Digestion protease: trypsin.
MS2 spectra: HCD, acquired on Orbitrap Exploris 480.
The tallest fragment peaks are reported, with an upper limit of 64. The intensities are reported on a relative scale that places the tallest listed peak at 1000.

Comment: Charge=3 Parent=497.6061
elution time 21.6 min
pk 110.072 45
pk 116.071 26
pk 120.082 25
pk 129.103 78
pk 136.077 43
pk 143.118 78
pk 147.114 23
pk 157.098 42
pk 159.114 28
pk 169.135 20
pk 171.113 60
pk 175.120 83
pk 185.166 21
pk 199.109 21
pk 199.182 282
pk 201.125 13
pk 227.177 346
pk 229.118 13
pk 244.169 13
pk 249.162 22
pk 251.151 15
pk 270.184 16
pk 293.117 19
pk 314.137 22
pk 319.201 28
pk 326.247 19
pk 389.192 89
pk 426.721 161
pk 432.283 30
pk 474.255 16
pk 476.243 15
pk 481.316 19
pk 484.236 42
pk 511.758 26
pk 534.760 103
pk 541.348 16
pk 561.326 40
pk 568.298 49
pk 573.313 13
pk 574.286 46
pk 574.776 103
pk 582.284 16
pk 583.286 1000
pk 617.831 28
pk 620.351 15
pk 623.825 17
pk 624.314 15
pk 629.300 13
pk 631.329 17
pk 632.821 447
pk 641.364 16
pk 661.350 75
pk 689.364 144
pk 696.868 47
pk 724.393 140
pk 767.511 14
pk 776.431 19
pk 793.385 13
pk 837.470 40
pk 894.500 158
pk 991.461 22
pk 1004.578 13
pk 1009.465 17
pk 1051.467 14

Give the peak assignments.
[(175.120, "y1 +R"), (426.721, "y7++"), (484.236, "y8++ +D"), (534.760, "y9++ +T"), (583.286, "y10++ +P"), (389.192, "y10+++"), (632.821, "y11++ +V"), (689.364, "y12++ +L"), (227.177, "b2 +IL"), (326.247, "b3 +V"), (574.286, "y10-H2O++"), (574.776, "y10-NH3++"), (624.314, "y11-NH3++"), (199.182, "a2"), (171.113, "PT-CO internal"), (199.109, "PT internal"), (314.137, "PTD internal"), (120.082, "immonium F")]

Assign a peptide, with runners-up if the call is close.
ILVPTDASEFSRR
Posterior probability: 99%